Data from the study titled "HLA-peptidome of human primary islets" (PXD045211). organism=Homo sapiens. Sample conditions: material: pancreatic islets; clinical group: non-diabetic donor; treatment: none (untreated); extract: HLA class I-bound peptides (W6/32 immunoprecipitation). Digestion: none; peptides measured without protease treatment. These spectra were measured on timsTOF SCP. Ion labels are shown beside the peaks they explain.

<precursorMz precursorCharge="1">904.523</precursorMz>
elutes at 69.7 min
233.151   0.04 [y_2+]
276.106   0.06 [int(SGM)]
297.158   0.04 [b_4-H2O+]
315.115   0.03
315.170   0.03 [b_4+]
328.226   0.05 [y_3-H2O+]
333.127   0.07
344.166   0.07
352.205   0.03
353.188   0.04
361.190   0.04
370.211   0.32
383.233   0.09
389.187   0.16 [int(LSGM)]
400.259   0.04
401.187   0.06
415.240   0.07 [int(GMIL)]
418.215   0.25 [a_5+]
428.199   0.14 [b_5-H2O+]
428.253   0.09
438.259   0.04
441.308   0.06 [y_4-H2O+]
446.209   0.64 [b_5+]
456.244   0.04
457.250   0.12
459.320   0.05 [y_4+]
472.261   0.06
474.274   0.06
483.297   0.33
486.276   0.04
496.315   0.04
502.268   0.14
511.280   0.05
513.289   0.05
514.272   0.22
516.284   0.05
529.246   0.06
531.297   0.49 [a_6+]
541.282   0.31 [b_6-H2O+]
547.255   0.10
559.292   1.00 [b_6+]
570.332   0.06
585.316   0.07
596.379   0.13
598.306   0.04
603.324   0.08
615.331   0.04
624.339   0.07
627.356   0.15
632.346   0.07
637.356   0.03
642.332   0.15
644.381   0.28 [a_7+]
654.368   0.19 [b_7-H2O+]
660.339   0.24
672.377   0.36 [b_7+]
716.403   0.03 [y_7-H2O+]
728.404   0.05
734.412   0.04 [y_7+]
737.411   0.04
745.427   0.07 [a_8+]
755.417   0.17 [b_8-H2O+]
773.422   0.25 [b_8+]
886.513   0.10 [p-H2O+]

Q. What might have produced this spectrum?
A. GLSGMILTL 99%

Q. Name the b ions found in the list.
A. b4, b5, b6, b7 and b8.

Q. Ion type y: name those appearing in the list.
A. y2, y4 and y7.